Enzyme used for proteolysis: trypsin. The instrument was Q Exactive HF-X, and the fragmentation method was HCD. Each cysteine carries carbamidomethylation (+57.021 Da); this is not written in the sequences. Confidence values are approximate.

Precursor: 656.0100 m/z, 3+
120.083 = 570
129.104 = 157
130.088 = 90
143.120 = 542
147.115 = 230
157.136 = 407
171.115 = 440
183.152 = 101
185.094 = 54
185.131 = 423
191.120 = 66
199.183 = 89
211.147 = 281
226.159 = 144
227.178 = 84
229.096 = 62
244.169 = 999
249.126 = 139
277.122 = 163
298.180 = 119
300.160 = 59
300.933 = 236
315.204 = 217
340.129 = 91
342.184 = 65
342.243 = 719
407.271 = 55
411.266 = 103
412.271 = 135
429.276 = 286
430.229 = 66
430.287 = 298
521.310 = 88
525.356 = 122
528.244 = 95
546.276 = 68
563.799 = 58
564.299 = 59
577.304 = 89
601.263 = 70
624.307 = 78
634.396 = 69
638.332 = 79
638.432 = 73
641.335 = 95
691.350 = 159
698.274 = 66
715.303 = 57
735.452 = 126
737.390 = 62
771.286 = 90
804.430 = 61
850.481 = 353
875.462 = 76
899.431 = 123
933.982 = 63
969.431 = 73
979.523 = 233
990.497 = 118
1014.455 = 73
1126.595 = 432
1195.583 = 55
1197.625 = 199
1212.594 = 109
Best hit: VAENNLIVVDALNFDAPK + an aluminium ion in place of three protons (+23.958 Da) (site open), probability 90%
Protein match: Large ribosomal subunit protein uL4 (rplD, A0AAW9JW07) | Precursor neutral mass: 1965.008 Da
Fragment ions: 120.083 [imm. F]; 129.104 [y1-H2O]; 130.088 [y1-NH3]; 143.120 [a2]; 147.115 [y1]; 171.115 [b2]; 226.159 [y2-H2O]; 244.169 [y2]; 298.180 [y3-NH3]; 300.160 [b3]; 315.204 [y3]; 430.229 [y4]; 528.244 [b5]; 577.304 [y5]; 624.307 [b6-NH3]; 641.335 [b6]; 691.350 [y6]; 737.390 [b7-NH3]; 804.430 [y7]; 875.462 [y8]; 933.982 [y17++]; 1014.455 [y9]; 1195.583 [y11-NH3]; 1212.594 [y11]